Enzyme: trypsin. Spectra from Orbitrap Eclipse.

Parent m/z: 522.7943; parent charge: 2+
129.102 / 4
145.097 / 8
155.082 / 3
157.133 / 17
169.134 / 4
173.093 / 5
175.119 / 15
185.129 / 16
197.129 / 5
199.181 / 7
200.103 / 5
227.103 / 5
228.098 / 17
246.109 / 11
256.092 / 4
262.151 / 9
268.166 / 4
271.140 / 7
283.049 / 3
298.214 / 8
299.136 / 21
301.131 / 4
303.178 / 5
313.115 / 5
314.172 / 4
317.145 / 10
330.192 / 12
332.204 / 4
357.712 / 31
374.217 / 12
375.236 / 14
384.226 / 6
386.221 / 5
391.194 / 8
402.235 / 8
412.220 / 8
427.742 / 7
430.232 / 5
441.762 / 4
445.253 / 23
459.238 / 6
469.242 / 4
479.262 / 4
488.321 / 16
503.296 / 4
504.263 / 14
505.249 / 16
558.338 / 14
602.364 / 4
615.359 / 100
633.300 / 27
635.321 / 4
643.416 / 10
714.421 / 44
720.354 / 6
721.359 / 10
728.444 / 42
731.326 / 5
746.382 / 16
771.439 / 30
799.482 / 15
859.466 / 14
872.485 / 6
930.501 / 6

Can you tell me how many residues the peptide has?
A total of 12 residues.

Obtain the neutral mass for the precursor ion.
In daltons, 1043.574, from (m/z − 1.00728) × 2.

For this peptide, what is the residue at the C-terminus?
Arginine, R.

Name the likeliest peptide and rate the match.
- SGTALGLAAAGR - 99%

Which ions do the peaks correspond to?
y1 175.12
AAG internal 200.10
b3-H2O 228.10
b3 246.11
AAAG internal 271.14
b4-H2O 299.14
y3 303.18
b4 317.15
y4 374.22
a5 402.24
b5-H2O 412.22
b5 430.23
y10-H2O²⁺ 441.76
y5 445.25
b6-H2O 469.24
y6 558.34
y7 615.36
y8 728.44
y9 799.48
Likely also present: IALIESQGGR, charge 2, m/z 522.30; its peaks: b2 185.13, b3 298.21, y6 633.30, y7 746.38, y8 859.47, y9 930.50